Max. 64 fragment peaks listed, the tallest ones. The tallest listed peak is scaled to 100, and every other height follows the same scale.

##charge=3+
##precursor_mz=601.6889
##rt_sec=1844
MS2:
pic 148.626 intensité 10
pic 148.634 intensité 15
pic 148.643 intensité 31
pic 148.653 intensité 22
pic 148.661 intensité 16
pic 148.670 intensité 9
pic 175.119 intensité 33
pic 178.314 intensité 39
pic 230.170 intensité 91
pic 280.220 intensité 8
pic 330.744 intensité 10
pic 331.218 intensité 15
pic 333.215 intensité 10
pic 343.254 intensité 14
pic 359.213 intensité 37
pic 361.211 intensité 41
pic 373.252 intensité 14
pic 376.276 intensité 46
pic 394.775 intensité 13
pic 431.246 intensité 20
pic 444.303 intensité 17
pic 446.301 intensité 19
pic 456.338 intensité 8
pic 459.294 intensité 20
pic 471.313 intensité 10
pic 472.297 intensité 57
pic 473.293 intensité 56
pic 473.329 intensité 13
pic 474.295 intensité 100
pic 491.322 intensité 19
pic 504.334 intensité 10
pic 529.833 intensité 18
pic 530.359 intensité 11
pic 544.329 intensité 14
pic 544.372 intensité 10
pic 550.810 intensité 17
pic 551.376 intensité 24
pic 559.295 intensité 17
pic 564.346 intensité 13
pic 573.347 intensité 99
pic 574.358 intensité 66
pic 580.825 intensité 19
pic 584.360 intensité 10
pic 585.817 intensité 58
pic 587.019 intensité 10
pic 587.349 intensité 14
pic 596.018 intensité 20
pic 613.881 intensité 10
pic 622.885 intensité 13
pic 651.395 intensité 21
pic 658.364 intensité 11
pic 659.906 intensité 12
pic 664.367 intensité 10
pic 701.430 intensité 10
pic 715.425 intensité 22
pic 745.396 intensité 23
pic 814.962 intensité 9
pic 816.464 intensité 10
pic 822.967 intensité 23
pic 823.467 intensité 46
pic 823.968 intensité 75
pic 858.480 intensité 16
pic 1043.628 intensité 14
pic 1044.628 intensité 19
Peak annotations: 573.347 -> b7++, 230.170 -> intact tag, 473.293 -> b5++, 175.119 -> y1, 745.396 -> y7, 715.425 -> b10++, 651.395 -> b9++, 596.018 -> prec-NH3+++, 529.833 -> b6++, 559.295 -> y5, 858.480 -> y8, 373.252 -> b3++, 622.885 -> b8++, 564.346 -> b7-H2O++, 658.364 -> y6, 613.881 -> b8-H2O++
Hits:
#1 [TMT6plex]-K[TMT6plex]TGAELSVGQAQR: 99%
Molecular formula: C71[13C]8H137N21[15N]2O24; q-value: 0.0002; From protein: ABC transporter I family member 17 (ABCI17, Q9C9W0); Precursor neutral mass: 1802.045 Da; Stretches of unproven order: K1-G3, A4-E5, A11-Q12

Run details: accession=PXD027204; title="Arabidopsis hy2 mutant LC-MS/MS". The sample was taken from Arabidopsis thaliana. Recorded for this sample: strain: Col-4; material: seedlings; genotype: wild type; medium: half-strength Murashige and Skoog, 1% sucrose, agar; fraction: 5. Enzyme used for proteolysis: trypsin. Instrument used: Orbitrap Fusion Lumos. Fragmentation used: HCD.